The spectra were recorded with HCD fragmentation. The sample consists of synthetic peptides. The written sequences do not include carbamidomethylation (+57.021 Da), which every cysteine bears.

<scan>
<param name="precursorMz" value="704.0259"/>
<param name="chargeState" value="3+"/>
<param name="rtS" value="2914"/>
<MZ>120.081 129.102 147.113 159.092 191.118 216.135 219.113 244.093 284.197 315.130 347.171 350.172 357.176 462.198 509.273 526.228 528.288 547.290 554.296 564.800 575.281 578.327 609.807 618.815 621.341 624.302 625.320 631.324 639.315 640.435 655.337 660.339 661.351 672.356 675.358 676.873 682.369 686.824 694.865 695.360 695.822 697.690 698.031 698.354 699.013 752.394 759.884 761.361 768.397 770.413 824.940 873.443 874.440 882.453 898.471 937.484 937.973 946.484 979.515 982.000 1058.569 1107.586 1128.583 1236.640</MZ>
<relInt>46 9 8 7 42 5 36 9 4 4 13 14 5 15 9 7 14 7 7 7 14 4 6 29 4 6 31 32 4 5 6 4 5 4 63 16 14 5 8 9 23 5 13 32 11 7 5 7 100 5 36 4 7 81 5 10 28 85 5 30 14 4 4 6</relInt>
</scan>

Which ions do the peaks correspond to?
y1 = 147.113; y4 = 509.273; y5 = 624.302; y6 = 752.394; y8 = 979.515; y9 = 1107.586; y9(2+) = 554.296; y10(2+) = 618.815; y11(2+) = 675.358; y12(2+) = 768.397; y13(2+) = 824.940; y14(2+) = 882.453; y15(2+) = 946.484; y15(3+) = 631.324; y16(2+) = 982.000; b2 = 219.113; b3 = 347.171; b4 = 462.198; b5 = 575.281; b6 = 761.361; b7 = 874.440; y1-H2O = 129.102; y10-H2O(2+) = 609.807; y12-NH3(2+) = 759.884; y14-H2O(2+) = 873.443; y15-H2O(2+) = 937.484; y15-NH3(2+) = 937.973; a2 = 191.118; a5 = 547.290; p-NH3(3+) = 698.354; internal QD = 244.093; internal AQD = 315.130; internal QDL = 357.176; immonium F = 120.081; immonium W = 159.092

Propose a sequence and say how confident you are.
FAQDLWLEQNIKDSFQK, almost certain